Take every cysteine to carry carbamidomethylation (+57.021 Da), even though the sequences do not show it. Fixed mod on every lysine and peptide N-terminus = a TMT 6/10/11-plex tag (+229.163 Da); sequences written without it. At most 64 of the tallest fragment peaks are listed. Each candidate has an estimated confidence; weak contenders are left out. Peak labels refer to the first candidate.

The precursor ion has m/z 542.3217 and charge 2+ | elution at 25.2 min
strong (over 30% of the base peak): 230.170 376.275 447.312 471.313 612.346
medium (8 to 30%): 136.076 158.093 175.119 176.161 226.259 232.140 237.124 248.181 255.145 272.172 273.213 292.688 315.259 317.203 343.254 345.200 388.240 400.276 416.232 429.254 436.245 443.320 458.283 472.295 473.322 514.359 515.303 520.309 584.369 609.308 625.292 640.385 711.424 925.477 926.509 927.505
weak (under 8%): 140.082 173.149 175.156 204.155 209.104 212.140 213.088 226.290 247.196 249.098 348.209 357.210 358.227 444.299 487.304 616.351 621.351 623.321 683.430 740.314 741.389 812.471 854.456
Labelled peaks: 158.093 = y1-NH3; 175.119 = y1; 230.170 = intact tag; 255.145 = y2-NH3; 272.172 = y2; 315.259 = a1; 343.254 = b1; 444.299 = a2; 472.295 = b2; 612.346 = y6; 640.385 = b4; 683.430 = a5; 711.424 = b5; 741.389 = y7; 812.471 = b6
Proposed peptides: {"LEPAATPR": "confident"}
Chemical formula: C45[13C]4H83N12[15N]O14
Bond coverage: 6 of 7
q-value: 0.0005
Protein's organism: Homo sapiens
Measured neutral mass: 1082.629 Da
Order not shown by the fragments: P3-A4

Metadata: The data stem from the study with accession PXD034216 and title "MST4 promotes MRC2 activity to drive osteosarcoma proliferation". Taxon: Homo sapiens. Sample details: strain: SaOS-2; material: osteosarcoma cells; tmt mix: MST4 overexpression and empty vector control, three replicates each. Enzyme: trypsin. For these measurements the instrument was Orbitrap Fusion and fragmentation was done by HCD.